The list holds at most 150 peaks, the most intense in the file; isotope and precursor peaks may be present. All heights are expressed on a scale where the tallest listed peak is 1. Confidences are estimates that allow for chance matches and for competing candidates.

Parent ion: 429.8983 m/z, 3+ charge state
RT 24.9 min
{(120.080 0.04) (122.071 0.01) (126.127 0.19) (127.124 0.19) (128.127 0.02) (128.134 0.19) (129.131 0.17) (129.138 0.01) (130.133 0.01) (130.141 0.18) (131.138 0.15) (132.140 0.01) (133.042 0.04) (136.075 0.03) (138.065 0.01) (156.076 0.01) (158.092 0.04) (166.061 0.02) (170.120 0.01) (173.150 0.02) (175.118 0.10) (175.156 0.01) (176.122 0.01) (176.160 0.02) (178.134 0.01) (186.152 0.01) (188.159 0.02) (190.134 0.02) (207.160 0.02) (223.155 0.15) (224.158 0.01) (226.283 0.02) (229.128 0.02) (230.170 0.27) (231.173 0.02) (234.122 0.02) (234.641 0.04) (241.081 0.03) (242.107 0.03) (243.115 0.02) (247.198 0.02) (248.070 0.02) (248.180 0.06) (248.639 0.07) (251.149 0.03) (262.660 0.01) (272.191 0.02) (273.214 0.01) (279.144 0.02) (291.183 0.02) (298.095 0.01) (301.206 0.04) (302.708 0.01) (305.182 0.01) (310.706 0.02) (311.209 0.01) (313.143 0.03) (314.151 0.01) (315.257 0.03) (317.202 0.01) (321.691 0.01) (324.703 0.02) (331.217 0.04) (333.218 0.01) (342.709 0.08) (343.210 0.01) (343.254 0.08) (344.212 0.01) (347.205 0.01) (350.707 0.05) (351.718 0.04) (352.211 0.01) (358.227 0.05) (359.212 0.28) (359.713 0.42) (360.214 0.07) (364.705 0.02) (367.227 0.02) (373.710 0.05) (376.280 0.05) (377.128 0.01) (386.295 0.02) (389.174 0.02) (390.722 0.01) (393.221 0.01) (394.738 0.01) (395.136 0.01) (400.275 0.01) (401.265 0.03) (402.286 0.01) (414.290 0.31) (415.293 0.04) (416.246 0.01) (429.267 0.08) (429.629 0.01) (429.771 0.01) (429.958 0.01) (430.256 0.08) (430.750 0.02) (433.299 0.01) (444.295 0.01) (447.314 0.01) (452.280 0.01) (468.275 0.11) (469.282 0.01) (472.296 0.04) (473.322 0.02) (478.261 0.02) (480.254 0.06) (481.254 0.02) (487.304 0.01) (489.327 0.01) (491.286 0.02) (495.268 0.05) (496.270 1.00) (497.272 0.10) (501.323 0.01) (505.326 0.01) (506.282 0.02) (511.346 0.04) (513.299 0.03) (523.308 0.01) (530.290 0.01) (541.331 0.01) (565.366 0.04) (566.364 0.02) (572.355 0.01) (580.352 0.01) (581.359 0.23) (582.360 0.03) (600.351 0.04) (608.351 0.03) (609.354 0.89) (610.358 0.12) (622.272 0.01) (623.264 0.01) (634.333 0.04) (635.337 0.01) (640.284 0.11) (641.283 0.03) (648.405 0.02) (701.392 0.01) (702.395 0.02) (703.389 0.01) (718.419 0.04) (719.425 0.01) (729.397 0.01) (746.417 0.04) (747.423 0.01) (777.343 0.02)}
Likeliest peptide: [+229.1629]-LAPHC[+57.0215]SFAR 0.99
Elemental formula: C54[13C]4H91N16[15N]O14S | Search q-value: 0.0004 | From protein: Transmembrane protein 161A (TMEM161A, Q9NX61) | Protein positions: 21-29 | Taxon: Homo sapiens | Neutral mass: 1286.673 Da | Residues the ladder does not order: F7-A8
Peak labels: b2 (414.290), cleaved tag (230.170), tag reporter (128.134), tag reporter (126.127), tag reporter (127.124), tag reporter (130.141), tag reporter (129.131), tag reporter (131.138), y5 (640.284), y1 (175.118), b1 (343.254), y4 (480.254), b2 iso1 (415.293), b3 (511.346), immonium F (120.080), y1-NH3 (158.092), immonium C(cam) (133.042), a1 (315.257), y5 iso1 (641.283), cleaved tag iso1 (231.173), tag reporter (128.127), a2 (386.295), y2-NH3 (229.128), y6 (777.343), y4 iso1 (481.254), b4 (648.405), b4++ (324.703), y6++ (389.174), y5-NH3 (623.264), tag reporter (129.138), y3 (393.221), y5-H2O (622.272), tag reporter (130.133), y1 iso1 (176.122), tag reporter iso1 (132.140)

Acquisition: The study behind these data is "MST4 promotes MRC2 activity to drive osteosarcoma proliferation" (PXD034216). This one is from Homo sapiens. The sample: strain: SaOS-2; material: osteosarcoma cells; tmt mix: MST4 overexpression and empty vector control, three replicates each. Protein cleavage by trypsin. Instrument: Orbitrap Fusion (fragmentation by HCD).